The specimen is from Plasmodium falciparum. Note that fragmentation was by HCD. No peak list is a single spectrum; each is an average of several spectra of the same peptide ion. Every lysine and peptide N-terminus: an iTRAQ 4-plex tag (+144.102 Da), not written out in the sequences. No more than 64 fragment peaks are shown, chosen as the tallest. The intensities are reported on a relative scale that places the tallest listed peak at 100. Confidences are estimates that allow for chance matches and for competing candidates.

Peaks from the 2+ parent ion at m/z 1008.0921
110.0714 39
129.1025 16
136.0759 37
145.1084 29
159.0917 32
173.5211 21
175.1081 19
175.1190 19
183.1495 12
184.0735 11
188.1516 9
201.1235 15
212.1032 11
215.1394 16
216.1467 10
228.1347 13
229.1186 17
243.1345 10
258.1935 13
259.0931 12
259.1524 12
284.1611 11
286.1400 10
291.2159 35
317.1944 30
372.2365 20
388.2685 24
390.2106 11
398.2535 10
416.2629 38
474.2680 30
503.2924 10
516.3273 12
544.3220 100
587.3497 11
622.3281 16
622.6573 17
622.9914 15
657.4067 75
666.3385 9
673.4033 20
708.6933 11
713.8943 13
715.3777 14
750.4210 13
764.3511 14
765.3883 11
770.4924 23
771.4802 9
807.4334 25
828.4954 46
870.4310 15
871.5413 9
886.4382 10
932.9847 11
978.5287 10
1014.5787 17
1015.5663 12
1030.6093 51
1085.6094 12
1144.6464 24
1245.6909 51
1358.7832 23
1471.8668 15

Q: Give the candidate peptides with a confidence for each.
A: ATVQLITNPFIGLLTNR
Est. probability: 99%

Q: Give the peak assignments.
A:
- 175.1190: y(1) +R
- 390.2106: y(3) +TN
- 503.2924: y(4) +L
- 673.4033: y(6) +GL
- 1030.6093: y(9) +PFI
- 1144.6464: y(10) +N
- 1245.6909: y(11) +T
- 1358.7832: y(12) +I
- 1471.8668: y(13) +L
- 216.1467: b(1) +A
- 317.1944: b(2) +T
- 416.2629: b(3) +V
- 544.3220: b(4) +Q
- 657.4067: b(5) +L
- 770.4924: b(6) +I
- 871.5413: b(7) +T
- 398.2535: b(3)-18
- 188.1516: a(1)
- 388.2685: a(3)
- 516.3273: a(4)
- 201.1235: internal TV
- 212.1032: internal NP
- 215.1394: internal IT
- 228.1347: internal VQ
- 145.1084: cleaved tag

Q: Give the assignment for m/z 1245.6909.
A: The peak at m/z 1245.6909 is y(11): the last 11 residues (TNPFIGLLTNR), charge 1+.

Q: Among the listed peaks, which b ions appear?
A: b1, b2, b3, b4, b5, b6 and b7.